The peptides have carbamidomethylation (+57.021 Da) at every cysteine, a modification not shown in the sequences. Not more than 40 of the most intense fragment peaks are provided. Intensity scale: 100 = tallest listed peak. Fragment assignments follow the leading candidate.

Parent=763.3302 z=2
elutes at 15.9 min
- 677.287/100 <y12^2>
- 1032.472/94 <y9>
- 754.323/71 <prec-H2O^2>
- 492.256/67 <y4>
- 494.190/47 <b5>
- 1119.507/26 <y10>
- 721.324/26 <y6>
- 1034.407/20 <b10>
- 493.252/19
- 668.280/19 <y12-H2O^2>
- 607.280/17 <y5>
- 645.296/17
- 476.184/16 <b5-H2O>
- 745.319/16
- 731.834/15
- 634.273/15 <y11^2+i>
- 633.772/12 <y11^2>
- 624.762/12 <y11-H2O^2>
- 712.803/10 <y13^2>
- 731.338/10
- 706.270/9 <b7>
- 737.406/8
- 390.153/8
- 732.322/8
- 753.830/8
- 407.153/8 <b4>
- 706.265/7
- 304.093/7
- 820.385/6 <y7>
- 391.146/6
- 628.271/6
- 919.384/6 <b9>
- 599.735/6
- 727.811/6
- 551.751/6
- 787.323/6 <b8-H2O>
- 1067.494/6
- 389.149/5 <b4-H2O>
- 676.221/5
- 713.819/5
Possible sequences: {"TASM(+15.99)SPDVNDPGYR": "99%"}
Chemical formula: C62H96N18O25S
Monoisotopic mass: 1524.6515 Da
Mass error: -3.7 ppm
Explained intensity: 78%
Cleavages seen: 9 of 13
Measured neutral mass: 1524.646 Da
Residues the ladder does not order: P6-D7, P11-R14

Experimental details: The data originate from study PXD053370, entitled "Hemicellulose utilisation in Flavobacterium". Material from Flavobacterium sp. F52 was analysed. The sample: material: whole cells; medium: minimal A medium with glucose. Proteolysis: trypsin. MS instrument: Orbitrap Fusion.